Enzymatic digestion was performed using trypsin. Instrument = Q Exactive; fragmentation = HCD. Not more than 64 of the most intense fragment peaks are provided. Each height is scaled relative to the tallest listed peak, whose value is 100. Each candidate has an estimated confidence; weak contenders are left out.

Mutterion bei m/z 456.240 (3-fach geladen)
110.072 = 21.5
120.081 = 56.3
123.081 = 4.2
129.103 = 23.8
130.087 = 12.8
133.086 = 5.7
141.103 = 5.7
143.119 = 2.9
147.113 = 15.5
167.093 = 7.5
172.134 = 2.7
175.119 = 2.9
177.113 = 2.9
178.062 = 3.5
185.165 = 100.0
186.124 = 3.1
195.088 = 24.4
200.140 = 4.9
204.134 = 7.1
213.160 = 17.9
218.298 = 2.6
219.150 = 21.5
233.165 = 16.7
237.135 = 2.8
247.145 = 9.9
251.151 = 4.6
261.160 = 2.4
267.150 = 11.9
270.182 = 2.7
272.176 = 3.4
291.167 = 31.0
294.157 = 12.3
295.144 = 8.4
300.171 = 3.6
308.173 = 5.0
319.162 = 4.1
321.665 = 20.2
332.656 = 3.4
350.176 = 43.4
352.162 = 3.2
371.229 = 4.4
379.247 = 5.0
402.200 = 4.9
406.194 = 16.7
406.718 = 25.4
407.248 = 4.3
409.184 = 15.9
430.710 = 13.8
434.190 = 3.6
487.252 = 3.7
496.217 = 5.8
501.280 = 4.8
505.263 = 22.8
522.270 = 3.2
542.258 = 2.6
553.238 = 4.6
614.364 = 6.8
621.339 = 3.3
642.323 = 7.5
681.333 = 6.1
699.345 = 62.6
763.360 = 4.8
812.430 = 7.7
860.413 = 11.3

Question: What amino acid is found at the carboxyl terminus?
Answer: It is lysine (K).

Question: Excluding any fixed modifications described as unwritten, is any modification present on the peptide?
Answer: Yes. To report: a diglycine remnant of ubiquitin on K7.

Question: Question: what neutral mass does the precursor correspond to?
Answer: It is 1365.698 Da, since (m/z − 1.00728) × 3 gives that value.

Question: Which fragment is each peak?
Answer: 147.113 is y1+, 319.162 is y3+, 434.190 is y4+, 763.360 is y6+, 860.413 is y7+, 430.710 is y7++, 487.252 is y8++, 247.145 is b2+, 129.103 is y1-H2O+, 130.087 is y1-NH3+, 219.150 is a2+, 120.081 is imm(F)

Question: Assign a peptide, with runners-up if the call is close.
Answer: VFFLPSK[+114.0429]DGDK
Confidence in the match: 98%
Other contenders: n/a

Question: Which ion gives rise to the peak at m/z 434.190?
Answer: m/z 434.190 is due to y4+, that is, the last 4 residues (DGDK), charge 1+.

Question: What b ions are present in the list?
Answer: b2.